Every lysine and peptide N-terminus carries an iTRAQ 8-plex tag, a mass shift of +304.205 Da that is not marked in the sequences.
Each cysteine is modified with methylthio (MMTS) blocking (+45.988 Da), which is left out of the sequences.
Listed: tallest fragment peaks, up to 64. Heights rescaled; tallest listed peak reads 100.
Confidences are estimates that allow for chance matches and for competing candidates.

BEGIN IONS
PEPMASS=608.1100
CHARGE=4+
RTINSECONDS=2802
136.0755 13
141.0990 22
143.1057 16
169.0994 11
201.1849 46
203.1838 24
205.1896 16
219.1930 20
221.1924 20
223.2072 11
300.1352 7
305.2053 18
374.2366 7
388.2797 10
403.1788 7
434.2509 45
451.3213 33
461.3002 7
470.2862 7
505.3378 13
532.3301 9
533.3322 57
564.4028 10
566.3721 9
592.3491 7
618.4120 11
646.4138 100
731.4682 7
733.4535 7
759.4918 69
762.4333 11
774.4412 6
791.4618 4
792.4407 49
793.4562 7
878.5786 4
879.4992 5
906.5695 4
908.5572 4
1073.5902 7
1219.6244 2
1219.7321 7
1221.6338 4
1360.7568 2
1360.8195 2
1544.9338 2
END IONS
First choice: EVLLFPAMKPEDK (very strong, 99%)
Calculated monoisotopic mass: 2428.4168 Da | Error: -2.4 ppm | Cleavages seen: 7 of 12 | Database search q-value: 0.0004 | Precursor neutral mass: 2428.411 Da | Order not shown by the fragments: P6-K9, P10-D12
Peaks accounted for:
int PA 169.0994
b1 434.2509
y1 451.3213
a2 505.3378
b2 533.3322
a3 618.4120
b3 646.4138
b4 759.4918
y8^2 762.4333
y4-H2O 774.4412
y4 792.4407
b5 906.5695

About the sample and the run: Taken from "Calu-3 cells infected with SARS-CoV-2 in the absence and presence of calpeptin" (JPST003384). The material is from Homo sapiens. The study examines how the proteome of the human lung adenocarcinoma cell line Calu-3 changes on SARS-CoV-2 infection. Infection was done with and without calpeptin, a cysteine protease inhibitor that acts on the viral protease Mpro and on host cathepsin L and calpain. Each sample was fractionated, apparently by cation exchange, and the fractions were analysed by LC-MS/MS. Recorded for this sample: strain: Calu-3; material: cells. Cleaved with trypsin. The instrument was TripleTOF 5600.